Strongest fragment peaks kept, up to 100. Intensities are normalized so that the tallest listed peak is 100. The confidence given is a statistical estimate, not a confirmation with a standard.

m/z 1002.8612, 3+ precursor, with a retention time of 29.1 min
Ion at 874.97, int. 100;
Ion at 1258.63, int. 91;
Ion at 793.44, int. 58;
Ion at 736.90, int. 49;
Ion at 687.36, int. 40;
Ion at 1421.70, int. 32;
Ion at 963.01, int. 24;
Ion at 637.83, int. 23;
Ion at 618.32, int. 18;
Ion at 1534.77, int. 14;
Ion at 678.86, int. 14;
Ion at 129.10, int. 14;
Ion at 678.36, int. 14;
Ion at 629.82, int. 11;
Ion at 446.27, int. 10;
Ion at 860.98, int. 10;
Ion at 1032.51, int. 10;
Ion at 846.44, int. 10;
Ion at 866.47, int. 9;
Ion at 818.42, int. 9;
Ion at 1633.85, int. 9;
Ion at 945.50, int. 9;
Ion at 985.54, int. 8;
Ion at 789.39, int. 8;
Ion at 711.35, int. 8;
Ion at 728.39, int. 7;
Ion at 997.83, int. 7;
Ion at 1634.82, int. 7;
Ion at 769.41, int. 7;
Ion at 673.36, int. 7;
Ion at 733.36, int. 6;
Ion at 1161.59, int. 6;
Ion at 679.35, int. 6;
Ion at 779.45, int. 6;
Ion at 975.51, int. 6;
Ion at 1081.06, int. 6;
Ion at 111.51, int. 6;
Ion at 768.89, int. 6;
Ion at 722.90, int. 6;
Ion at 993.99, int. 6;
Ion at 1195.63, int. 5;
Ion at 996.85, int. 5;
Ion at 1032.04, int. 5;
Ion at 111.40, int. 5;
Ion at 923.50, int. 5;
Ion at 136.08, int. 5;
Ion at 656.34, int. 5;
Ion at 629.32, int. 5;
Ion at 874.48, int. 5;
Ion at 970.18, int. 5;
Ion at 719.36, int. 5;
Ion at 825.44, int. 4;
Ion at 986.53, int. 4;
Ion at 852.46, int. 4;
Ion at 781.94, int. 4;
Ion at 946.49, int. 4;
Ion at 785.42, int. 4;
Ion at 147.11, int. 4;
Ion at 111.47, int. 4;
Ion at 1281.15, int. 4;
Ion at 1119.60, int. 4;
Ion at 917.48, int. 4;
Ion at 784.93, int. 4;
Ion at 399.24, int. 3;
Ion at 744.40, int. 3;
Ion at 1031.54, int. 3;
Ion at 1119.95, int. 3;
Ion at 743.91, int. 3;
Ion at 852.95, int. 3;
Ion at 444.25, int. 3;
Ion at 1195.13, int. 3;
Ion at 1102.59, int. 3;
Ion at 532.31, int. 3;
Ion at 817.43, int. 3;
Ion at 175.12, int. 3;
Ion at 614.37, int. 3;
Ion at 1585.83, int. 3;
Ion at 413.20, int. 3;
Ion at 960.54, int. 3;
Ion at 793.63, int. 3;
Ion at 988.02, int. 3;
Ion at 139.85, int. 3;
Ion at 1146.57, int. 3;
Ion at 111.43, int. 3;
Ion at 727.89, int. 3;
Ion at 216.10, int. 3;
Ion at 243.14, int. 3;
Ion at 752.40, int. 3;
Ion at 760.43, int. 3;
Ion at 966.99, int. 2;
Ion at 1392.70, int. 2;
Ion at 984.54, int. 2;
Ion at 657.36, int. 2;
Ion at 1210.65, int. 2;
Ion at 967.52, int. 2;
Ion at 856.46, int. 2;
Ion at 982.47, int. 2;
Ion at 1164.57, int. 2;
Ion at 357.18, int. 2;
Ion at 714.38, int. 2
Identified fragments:
175.12 y1 +R
446.27 y4 +ALS
618.32 y6 +GD
733.36 y7 +D
846.44 y8 +I
945.50 y9 +V
1161.59 y11 +SE
1258.63 y12 +P
629.82 y12^2+
1421.70 y13 +Y
711.35 y13^2+
1534.77 y14 +I
1633.85 y15 +V
817.43 y15^2+
988.02 y18^2+ +NKV
399.24 b3 +RLE
789.39 b6 +NFE
917.48 b7 +K
1032.51 b8 +D
1146.57 b9 +N
637.83 b10^2+ +K
687.36 b11^2+ +V
736.90 b12^2+ +V
793.44 b13^2+ +I
874.97 b14^2+ +Y
923.50 b15^2+ +P
1031.54 b17^2+ +SE
1081.06 b18^2+ +V
1195.13 b20^2+ +ID
1281.15 b22^2+ +GD
629.32 b10-NH3^2+
678.36 b11-H2O^2+
678.86 b11-NH3^2+
727.89 b12-H2O^2+
728.39 b12-NH3^2+
784.93 b13-NH3^2+
866.47 b14-NH3^2+
996.85 parent-H2O^3+
357.18 internal-LEN
413.20 internal-PSEV
136.08 Imm-Y
785.42 b13-NH3^2+ isotope
1032.04 b17^2+ isotope
1195.63 b20^2+ isotope
Ranked matches: {"RLENFEKDNKVVIYPSEVIDGDALSR": "99%"}
PTMs: none
Formula: C132H212N36O44
Monoisotopic mass: 3005.5458 Da
Precursor mass error: +5.3 ppm
Matched intensity: 71%
Cleavages seen: 17 of 25
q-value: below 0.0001
Organism: Methanococcus maripaludis
Order not shown by the fragments: R1-E3, N4-E6, S16-E17, G21-D22, A23-S25

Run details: Species listed for the study: Nitratidesulfovibrio vulgaris str. Hildenborough and Methanococcus maripaludis S2. The sample: treatment: monoculture; material: whole cells; medium: CCMA medium, anaerobic, 37 °C; time: stationary phase. For digestion, trypsin was used. The spectra come from Orbitrap Exploris 480, and fragmentation was by HCD.